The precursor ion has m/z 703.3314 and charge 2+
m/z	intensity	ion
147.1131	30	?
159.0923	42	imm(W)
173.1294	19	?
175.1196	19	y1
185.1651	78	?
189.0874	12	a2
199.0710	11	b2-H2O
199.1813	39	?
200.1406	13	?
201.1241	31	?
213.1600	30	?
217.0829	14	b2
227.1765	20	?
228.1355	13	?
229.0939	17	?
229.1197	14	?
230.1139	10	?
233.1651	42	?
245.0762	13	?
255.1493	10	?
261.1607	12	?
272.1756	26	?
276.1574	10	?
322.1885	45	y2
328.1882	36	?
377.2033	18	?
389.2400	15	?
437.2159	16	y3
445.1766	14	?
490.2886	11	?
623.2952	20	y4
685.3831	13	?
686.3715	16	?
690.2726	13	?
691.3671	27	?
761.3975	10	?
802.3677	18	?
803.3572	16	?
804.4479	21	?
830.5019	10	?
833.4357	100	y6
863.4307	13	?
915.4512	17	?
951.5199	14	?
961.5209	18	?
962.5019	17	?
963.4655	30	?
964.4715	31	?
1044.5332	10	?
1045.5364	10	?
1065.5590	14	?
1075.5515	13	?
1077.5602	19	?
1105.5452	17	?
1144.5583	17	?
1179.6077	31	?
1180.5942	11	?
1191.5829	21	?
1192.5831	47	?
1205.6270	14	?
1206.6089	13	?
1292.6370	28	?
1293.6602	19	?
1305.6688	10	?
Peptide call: DTNNQPLWDFR
Match confidence: 0.99
Mods: none | Formula: C62H88N18O20 | Calculated mass: 1404.6422 Da | Precursor mass error: +4.3 ppm | Intensity explained: 20% | Cleavages seen: 6 of 10 | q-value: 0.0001

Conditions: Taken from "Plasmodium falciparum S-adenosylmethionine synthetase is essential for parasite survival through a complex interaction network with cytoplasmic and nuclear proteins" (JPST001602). Sample details: organism: Plasmodium falciparum; strain: NF54; extract: streptavidin pull-down of biotinylated proteins; method: nanoLC-MS/MS Orbitrap Exploris 480 DDA positive mode. Proteins were digested with trypsin. Frag. method: HCD.